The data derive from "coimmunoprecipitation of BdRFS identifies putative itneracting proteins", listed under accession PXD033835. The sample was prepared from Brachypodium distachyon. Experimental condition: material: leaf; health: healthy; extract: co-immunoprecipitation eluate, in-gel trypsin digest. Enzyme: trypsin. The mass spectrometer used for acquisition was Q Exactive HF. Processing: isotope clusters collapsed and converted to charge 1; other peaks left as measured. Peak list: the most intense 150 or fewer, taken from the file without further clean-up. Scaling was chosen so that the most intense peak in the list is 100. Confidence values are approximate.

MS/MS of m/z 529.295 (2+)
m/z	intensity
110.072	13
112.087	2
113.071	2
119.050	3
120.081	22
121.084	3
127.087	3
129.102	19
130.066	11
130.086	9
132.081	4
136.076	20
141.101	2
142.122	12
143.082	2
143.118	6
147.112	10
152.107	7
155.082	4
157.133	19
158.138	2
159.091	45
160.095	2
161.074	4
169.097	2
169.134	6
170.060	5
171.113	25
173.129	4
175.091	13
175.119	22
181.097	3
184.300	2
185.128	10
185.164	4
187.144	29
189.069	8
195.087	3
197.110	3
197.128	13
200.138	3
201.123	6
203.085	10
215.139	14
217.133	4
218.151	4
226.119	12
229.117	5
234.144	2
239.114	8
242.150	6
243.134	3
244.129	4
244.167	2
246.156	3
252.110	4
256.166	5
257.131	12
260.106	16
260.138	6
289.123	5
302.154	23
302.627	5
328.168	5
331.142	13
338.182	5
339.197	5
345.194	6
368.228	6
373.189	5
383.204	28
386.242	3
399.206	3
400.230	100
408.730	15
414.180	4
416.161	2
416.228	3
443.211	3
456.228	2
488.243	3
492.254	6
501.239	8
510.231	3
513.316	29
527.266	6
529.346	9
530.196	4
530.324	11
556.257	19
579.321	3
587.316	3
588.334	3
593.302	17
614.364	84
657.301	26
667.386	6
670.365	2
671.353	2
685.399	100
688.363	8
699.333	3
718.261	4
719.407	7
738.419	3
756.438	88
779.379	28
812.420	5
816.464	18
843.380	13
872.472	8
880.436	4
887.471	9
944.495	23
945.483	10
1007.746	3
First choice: LGMAATIPGAR, near certain, 99%
Modified residues: none
Molecular formula: C45H80N14O13S
Calculated monoisotopic mass: 1056.5750 Da
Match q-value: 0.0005
Organism: Brachypodium distachyon
Measured neutral mass: 1056.575 Da
Order not fixed by the main ion series: P8-G9
Labelled peaks: 112.087 is immonium R-17, 127.087 is internal-PG-28, 143.082 is internal-AA, 143.118 is a2, 155.082 is internal-PG, 161.074 is internal-GM-28, 171.113 is b2, 175.091 is internal-MA-28, 175.119 is y1, 187.144 is internal-TI-28, 189.069 is internal-GM, 197.128 is internal-TI-18, 203.085 is internal-MA, 215.139 is internal-TI, 226.119 is internal-PGA, 244.129 is internal-AAT, 246.156 is y2, 260.106 is internal-GMA, 302.154 is b3, 331.142 is internal-GMAA, 345.194 is a4, 373.189 is b4, 383.204 is y4-17, 400.230 is y4, 513.316 is y5, 527.266 is b6-18, 614.364 is y6, 667.386 is y7-18, 685.399 is y7, 738.419 is y8-18, 756.438 is y8, 812.420 is b9, 887.471 is y9, 944.495 is y10